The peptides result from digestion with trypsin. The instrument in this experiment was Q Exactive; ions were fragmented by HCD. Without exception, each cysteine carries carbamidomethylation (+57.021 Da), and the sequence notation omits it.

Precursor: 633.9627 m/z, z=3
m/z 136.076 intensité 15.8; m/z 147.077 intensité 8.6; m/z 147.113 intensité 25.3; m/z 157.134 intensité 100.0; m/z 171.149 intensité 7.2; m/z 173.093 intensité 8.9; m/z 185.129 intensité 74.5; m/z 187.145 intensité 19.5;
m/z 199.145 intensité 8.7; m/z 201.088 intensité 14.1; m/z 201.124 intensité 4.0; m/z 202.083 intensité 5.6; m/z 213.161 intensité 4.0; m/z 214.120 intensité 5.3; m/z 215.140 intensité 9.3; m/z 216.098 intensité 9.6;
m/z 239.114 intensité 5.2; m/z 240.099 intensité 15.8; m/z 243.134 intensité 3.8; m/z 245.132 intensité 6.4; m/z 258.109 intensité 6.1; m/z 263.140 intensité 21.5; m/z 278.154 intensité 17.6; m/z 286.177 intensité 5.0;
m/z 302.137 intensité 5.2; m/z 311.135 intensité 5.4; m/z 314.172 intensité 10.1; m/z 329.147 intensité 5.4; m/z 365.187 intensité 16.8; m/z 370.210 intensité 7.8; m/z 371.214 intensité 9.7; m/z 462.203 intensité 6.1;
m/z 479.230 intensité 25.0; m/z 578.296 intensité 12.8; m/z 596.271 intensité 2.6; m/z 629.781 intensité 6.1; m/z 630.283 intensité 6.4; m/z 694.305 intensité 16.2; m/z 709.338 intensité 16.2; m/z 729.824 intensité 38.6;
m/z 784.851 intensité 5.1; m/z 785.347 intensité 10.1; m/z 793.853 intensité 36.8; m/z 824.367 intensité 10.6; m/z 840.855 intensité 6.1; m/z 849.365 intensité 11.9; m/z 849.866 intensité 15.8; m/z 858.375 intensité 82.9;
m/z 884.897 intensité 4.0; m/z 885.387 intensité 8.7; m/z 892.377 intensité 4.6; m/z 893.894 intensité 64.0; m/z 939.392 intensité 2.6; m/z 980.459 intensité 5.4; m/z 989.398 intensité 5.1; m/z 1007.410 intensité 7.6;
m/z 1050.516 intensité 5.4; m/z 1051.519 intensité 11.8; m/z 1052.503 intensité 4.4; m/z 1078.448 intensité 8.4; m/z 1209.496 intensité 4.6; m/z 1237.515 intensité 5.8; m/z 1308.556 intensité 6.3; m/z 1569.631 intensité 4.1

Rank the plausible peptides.
LAEQAERYDDMVNSMK (0.99)

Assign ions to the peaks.
136.08 immonium Y; 147.11 y1; 157.13 a2; 173.09 AE-CO internal; 185.13 b2; 201.09 AE internal; 202.08 NS internal; 214.12 VN internal; 240.10 EQ-H2O internal; 258.11 EQ internal; 278.15 y2; 286.18 a3; 311.14 AEQ-H2O internal; 314.17 b3; 329.15 AEQ internal; 365.19 y3; 462.20 y4-NH3; 479.23 y4; 578.30 y5; 596.27 b10²⁺; 629.78 y10²⁺; 630.28 y10²⁺+i; 694.31 y11²⁺; 709.34 y6; 729.82 y12²⁺; 784.85 y13-H2O²⁺; 785.35 y13-NH3²⁺; 793.85 y13²⁺; 824.37 y7; 849.37 y14-H2O²⁺; 849.87 y14-NH3²⁺; 858.38 y14²⁺; 885.39 y15-NH3²⁺; 893.89 y15²⁺; 939.39 y8

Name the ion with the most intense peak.
m/z 157.134 is due to a2, that is, the first 2 residues (LA), charge 1+, minus CO.